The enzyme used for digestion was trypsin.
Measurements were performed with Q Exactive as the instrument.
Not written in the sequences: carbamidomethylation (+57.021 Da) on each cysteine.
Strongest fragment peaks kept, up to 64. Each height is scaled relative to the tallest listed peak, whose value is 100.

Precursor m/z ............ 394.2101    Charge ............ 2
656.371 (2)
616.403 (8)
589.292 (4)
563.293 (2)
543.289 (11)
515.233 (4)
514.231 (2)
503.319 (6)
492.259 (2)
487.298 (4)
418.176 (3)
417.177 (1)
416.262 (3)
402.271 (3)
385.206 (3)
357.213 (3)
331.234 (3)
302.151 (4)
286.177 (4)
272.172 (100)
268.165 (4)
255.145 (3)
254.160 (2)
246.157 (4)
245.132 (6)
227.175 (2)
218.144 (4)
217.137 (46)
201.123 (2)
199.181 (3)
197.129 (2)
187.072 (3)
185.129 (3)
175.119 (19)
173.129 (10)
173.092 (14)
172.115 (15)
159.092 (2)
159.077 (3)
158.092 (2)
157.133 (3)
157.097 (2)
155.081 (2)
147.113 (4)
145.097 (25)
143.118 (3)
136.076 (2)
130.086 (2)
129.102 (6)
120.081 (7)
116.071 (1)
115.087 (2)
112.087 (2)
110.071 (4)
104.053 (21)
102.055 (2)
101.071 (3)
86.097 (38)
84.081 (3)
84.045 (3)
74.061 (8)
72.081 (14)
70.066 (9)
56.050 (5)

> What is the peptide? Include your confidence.
MLGVDPR
Match confidence: 98%

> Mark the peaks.
imm(P) 70.066, imm(V) 72.081, imm(L/I) 86.097, imm(M) 104.053, imm(R-NH3) 112.087, internal-GV-CO 129.102, internal-GV 157.097, y1-NH3 158.092, y1 175.119, a2 217.137, b2 245.132, y2-H2O 254.160, y2-NH3 255.145, y2 272.172, b3 302.151, parent-H2O++ 385.206, y5 543.289, y6 656.371
Likely also present: TALTALAK [z=2] - y1 147.113, b2 173.092, b3 286.177, y3 331.234, y4 402.271, y5 503.319, y6 616.403